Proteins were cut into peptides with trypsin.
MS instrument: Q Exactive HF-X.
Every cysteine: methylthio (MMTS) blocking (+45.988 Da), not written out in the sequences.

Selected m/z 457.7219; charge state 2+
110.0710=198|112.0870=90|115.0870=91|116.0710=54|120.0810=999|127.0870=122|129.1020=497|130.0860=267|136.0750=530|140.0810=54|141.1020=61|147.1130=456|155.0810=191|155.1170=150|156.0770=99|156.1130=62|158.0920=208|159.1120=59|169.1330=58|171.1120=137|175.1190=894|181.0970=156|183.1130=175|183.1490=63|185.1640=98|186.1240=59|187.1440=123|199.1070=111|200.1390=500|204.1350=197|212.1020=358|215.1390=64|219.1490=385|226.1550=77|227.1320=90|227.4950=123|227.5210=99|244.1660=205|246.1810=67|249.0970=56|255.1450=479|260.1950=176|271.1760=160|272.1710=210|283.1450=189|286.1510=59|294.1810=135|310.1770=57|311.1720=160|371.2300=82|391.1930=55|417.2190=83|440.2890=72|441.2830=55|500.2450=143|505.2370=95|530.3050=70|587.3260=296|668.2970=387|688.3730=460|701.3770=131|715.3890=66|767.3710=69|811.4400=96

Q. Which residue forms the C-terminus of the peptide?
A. Arginine, R.

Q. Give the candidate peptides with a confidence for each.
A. FVYNSER, 0.95

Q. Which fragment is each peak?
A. 112.0870 imm R-17 | 120.0810 imm F | 136.0750 imm Y | 158.0920 y1-17 | 175.1190 y1 | 219.1490 a2 | 286.1510 y2-18 | 391.1930 y3 | 505.2370 y4 | 668.2970 y5 | 767.3710 y6